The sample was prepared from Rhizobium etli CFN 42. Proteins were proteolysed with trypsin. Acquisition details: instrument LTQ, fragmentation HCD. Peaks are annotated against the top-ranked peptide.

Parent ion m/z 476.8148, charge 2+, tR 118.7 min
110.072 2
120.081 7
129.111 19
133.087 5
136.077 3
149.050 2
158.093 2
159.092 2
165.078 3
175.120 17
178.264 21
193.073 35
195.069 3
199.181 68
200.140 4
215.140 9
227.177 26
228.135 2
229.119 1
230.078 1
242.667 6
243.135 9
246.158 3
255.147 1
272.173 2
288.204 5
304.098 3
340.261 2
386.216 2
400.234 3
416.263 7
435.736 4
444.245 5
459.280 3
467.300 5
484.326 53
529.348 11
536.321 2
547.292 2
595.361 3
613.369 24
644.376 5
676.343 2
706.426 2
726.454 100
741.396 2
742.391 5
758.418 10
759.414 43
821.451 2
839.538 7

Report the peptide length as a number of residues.
8 residues.

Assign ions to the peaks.
m/z 158.09: y1-NH3+
m/z 175.12: y1+
m/z 199.18: a2+
m/z 215.14: internal-IE-CO
m/z 227.18: b2+
m/z 242.67: y4++
m/z 243.14: internal-IE
m/z 340.26: b3+
m/z 467.30: y4-NH3+
m/z 484.33: y4+
m/z 595.36: y5-H2O+
m/z 613.37: y5+
m/z 726.45: y6+
m/z 839.54: y7+

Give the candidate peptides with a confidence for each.
LIIEPLVR, probability 0.99

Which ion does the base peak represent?
You are looking at y6+ at m/z 726.454, which corresponds to the last 6 residues (IEPLVR), charge 1+.

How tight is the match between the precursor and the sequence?
The calculated m/z comes out at 476.8131, for an error of +3.5 ppm.

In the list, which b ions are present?
b2 and b3.

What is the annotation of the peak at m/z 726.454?
m/z 726.454 is assigned as y6+, that is, the last 6 residues (IEPLVR), charge 1+.